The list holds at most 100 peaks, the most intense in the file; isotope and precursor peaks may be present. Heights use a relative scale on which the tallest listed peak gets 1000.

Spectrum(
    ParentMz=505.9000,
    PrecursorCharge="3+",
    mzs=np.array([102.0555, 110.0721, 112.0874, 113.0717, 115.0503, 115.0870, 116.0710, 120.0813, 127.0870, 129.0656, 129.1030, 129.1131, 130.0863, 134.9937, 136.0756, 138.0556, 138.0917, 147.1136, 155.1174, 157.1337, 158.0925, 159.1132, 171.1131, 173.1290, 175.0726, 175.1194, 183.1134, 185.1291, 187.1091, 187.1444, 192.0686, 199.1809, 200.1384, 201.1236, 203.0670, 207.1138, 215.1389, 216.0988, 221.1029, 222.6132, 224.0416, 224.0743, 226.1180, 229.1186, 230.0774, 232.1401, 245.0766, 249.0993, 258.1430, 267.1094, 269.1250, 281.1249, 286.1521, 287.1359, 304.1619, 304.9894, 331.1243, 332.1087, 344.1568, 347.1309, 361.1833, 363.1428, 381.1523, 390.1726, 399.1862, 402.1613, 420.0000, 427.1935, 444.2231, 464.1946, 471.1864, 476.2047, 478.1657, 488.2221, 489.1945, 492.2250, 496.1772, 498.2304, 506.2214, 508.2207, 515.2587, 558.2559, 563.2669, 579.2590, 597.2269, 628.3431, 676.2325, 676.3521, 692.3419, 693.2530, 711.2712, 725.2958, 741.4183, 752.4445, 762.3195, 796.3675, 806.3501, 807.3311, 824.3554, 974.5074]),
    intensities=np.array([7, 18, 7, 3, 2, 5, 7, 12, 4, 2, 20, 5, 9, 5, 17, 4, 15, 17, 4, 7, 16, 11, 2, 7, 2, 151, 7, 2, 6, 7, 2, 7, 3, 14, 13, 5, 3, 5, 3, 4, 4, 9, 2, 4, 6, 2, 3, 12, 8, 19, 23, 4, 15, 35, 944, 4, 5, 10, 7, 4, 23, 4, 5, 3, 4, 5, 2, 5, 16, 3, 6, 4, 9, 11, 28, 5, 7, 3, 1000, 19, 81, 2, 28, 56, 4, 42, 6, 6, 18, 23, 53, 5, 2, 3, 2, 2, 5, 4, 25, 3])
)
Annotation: 175.1194 y(1) | 304.1619 y(2) | 361.1833 y(3) | 508.2207 y(4) | 579.2590 y(5) | 692.3419 y(6) | 267.1094 b(2) | 381.1523 b(3) | 496.1772 b(4) | 597.2269 b(5) | 711.2712 b(6) | 824.3554 b(7) | 158.0925 y(1)-NH3 | 286.1521 y(2)-H2O | 287.1359 y(2)-NH3 | 344.1568 y(3)-NH3 | 444.2231 y(4)-CH4SO | 515.2587 y(5)-CH4SO | 281.1249 y(5)-H2O²⁺ | 628.3431 y(6)-CH4SO | 249.0993 b(2)-H2O | 363.1428 b(3)-H2O | 478.1657 b(4)-H2O | 347.1309 b(6)-H2O²⁺ | 806.3501 b(7)-H2O | 807.3311 b(7)-NH3 | 102.0555 a(1) | 157.1337 int LA-CO | 185.1291 int LA | 216.0988 int TN | 230.0774 int ND | 331.1243 int NDT | 110.0721 imm H | 112.0874 imm R-NH3 | 129.1131 imm R
Candidate: EHNDTNILAM(ox)GER [0.99]
PTMs: oxidation on M10
Molecular formula: C60H98N20O24S
Calculated mass: 1514.6784 Da
Precursor error: -0.1 ppm
Explained intensity: 53%
Bonds covered: 11 of 12
Stretches of unproven order: E1-H2

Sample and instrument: The specimen is from Bacillus subtilis subsp. subtilis str. 168. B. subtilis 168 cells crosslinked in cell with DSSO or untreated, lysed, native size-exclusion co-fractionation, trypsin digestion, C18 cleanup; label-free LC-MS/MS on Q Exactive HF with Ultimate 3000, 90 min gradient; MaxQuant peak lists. The sample: strain: 168. Digest: trypsin.